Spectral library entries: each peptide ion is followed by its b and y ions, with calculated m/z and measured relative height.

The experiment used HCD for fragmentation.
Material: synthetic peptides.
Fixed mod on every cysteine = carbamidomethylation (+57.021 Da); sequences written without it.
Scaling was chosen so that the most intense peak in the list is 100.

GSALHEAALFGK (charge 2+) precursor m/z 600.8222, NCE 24
```text
145.061 3 [b2]
147.113 21 [y1]
204.134 74 [y2]
216.098 13 [b3]
329.182 22 [b4]
351.203 52 [y3]
436.735 98 [y8++]
464.287 16 [y4]
466.241 49 [b5]
493.277 52 [y9++]
527.769 3 [b11++]
528.795 48 [y10++]
535.324 18 [y5]
572.311 16 [y11++]
595.283 46 [b6]
606.361 43 [y6]
735.404 75 [y7]
737.358 27 [b8]
850.442 47 [b9]
872.462 100 [y8]
985.547 10 [y9]
997.510 42 [b10]
1054.532 18 [b11]
1056.584 2 [y10]
```

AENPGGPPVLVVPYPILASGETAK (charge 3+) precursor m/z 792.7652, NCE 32
```text
147.113 16 [y1]
201.087 48 [b2]
218.150 4 [y2]
315.130 40 [b3]
319.198 7 [y3]
412.183 4 [b4]
469.204 4 [b5]
493.779 53 [y10++]
526.226 16 [b6]
592.294 14 [y6]
623.278 9 [b7]
623.838 10 [y12++]
663.331 40 [y7]
673.372 7 [y13++]
720.331 3 [b8]
776.415 61 [y8]
819.400 73 [b9]
889.499 16 [y9]
926.035 4 [y18++]
932.484 100 [b10]
986.552 93 [y10]
1031.552 72 [b11]
1130.620 42 [b12]
1149.615 9 [y11]
1246.668 81 [y12]
1345.736 9 [y13]
1390.737 6 [b14]
1444.805 2 [y14]
```

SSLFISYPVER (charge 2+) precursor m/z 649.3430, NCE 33
```text
175.071 6 [b2]
175.119 10 [y1]
288.155 28 [b3]
304.162 1 [y2]
332.177 1 [y5++]
403.230 1 [y3]
435.224 12 [b4]
500.283 28 [y4]
548.308 1 [b5]
635.340 1 [b6]
663.346 22 [y5]
750.378 100 [y6]
863.462 64 [y7]
1010.531 37 [y8]
1123.615 3 [y9]
```

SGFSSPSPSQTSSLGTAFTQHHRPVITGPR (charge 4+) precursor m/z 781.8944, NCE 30
```text
145.061 8 [b2]
175.119 15 [y1]
292.129 18 [b3]
379.161 6 [b4]
466.193 6 [b5]
516.807 6 [y9++]
573.313 6 [y15+++]
585.336 9 [y10++]
699.889 13 [y12++]
773.423 37 [y13++]
808.942 35 [y14++]
825.767 32 [y23+++]
854.777 10 [y24+++]
859.466 28 [y15++]
887.128 17 [y25+++]
887.977 100 [y16++]
944.519 32 [y17++]
988.035 30 [y18++]
1031.551 48 [y19++]
1082.074 40 [y20++]
1146.104 11 [y21++]
1189.620 14 [y22++]
1238.146 17 [y23++]
1281.662 8 [y24++]
```

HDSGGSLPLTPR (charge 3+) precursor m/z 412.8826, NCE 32
```text
127.050 1 [b2++]
175.119 11 [y1]
253.093 33 [b2]
271.104 2 [b6++]
272.172 11 [y2]
292.182 36 [y5++]
340.125 6 [b3]
373.219 35 [y3]
397.147 4 [b4]
454.168 13 [b5]
486.303 41 [y4]
541.200 50 [b6]
583.356 100 [y5]
654.284 10 [b7]
696.440 1 [y6]
```

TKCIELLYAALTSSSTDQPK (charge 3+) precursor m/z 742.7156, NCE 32
```text
147.113 41 [y1]
244.166 56 [y2]
372.224 25 [y3]
487.251 16 [y4]
582.310 19 [b10++]
675.331 43 [y6]
689.376 17 [b12++]
745.391 38 [b6]
762.363 50 [y7]
849.395 58 [y8]
858.475 48 [b7]
950.443 100 [y9]
1021.539 23 [b8]
1063.527 37 [y10]
1092.576 29 [b9]
1134.564 28 [y11]
1163.613 59 [b10]
```

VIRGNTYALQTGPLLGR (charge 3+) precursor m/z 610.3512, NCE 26
```text
175.119 2 [y1]
213.160 1 [b2]
232.140 17 [y2]
278.184 13 [y5++]
306.695 3 [y6++]
321.190 2 [b6++]
345.224 9 [y3]
357.219 4 [y7++]
369.261 2 [b3]
402.722 9 [b7++]
421.248 5 [y8++]
438.240 27 [b8++]
458.309 3 [y4]
477.790 4 [y9++]
494.782 12 [b9++]
513.309 1 [y10++]
540.325 2 [b5]
555.361 48 [y5]
558.812 9 [b10++]
609.336 18 [b11++]
612.383 85 [y6]
637.846 2 [b12++]
641.373 16 [b6]
686.373 1 [b13++]
713.430 97 [y7]
804.436 23 [b7]
841.489 49 [y8]
875.473 100 [b8]
954.573 11 [y9]
988.557 40 [b9]
1025.610 6 [y10]
1116.616 9 [b10]
1217.664 2 [b11]
1274.685 2 [b12]
```

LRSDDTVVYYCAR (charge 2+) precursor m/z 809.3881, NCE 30
```text
175.119 29 [y1]
246.156 4 [y2]
270.192 9 [b2]
357.224 4 [b3]
406.187 5 [y3]
472.251 42 [b4]
569.250 9 [y4]
587.278 100 [b5]
732.313 20 [y5]
752.846 5 [y12++]
787.394 27 [b7]
831.382 17 [y6]
886.463 23 [b8]
930.450 9 [y7]
1031.498 81 [y8]
1049.526 18 [b9]
1146.525 28 [y9]
1212.589 5 [b10]
1261.552 5 [y10]
1348.584 29 [y11]
1372.620 5 [b11]
1443.657 7 [b12]
```

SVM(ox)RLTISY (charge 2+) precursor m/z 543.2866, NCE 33
```text
182.081 100 [y1]
187.108 12 [b2]
269.113 99 [y2]
302.168 4 [b5++]
334.143 1 [b3]
352.692 12 [b6++]
382.197 2 [y3]
409.234 3 [b7++]
452.750 4 [b8++]
483.245 1 [y4]
490.244 11 [b4]
603.328 10 [b5]
704.376 56 [b6]
752.430 7 [y6]
817.460 61 [b7]
899.466 20 [y7]
904.492 24 [b8]
```

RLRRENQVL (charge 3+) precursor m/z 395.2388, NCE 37
```text
132.102 17 [y1]
213.650 4 [b3++]
291.701 15 [b4++]
356.222 6 [b5++]
413.244 100 [b6++]
426.294 5 [b3]
477.273 14 [b7++]
```

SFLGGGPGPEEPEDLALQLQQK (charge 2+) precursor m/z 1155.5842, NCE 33
```text
147.113 17 [y1]
235.108 30 [b2]
275.171 24 [y2]
403.230 23 [y3]
516.314 58 [y4]
644.373 49 [y5]
757.457 30 [y6]
828.494 41 [y7]
896.460 35 [y16++]
924.971 20 [y17++]
1282.700 100 [y11]
1411.743 17 [y12]
1637.838 19 [y14]
```

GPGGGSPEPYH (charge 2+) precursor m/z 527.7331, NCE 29
```text
155.081 64 [b2]
156.077 80 [y1]
212.103 32 [b3]
269.124 30 [b4]
319.140 8 [y2]
321.648 6 [y5++]
326.146 20 [b5]
365.164 4 [y6++]
413.178 24 [b6]
416.193 100 [y3]
450.696 1 [y9++]
499.222 76 [y10++]
545.235 6 [y4]
639.273 12 [b8]
642.288 79 [y5]
729.320 19 [y6]
736.326 1 [b9]
786.342 22 [y7]
843.363 26 [y8]
899.389 10 [b10]
900.385 87 [y9]
```

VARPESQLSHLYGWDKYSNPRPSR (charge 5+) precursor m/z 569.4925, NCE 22
```text
171.113 10 [b2]
359.204 12 [y3]
368.868 27 [y9+++]
369.196 14 [b10+++]
384.704 26 [b7++]
407.211 14 [y10+++]
407.220 14 [y7++]
441.246 21 [b8++]
480.253 13 [b13+++]
484.762 17 [b9++]
488.244 10 [y12+++]
488.752 54 [y8++]
542.279 25 [b14+++]
542.599 38 [y13+++]
552.799 17 [y9++]
553.291 66 [b10++]
553.309 66 [b5]
580.294 74 [y14+++]
580.622 36 [b15+++]
609.833 17 [b11++]
610.313 20 [y10++]
625.980 89 [y15+++]
640.341 15 [b6]
654.990 100 [y16+++]
692.685 51 [y17+++]
719.875 13 [b13++]
768.400 37 [b7]
870.429 30 [b15++]
968.516 12 [b9]
```

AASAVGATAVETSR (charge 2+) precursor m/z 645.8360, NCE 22
```text
143.081 2 [b2]
175.119 1 [y1]
230.114 5 [b3]
262.151 2 [y2]
301.151 22 [b4]
363.199 4 [y3]
382.201 9 [y7++]
400.219 35 [b5]
457.241 6 [b6]
492.241 10 [y4]
495.764 4 [y10++]
528.278 8 [b7]
531.283 3 [y11++]
574.799 8 [y12++]
591.310 14 [y5]
610.318 1 [y13++]
629.325 5 [b8]
662.347 16 [y6]
700.362 4 [b9]
763.394 27 [y7]
799.431 3 [b10]
834.432 16 [y8]
891.453 100 [y9]
928.473 1 [b11]
990.521 25 [y10]
1029.521 1 [b12]
1061.559 3 [y11]
1148.591 3 [y12]
```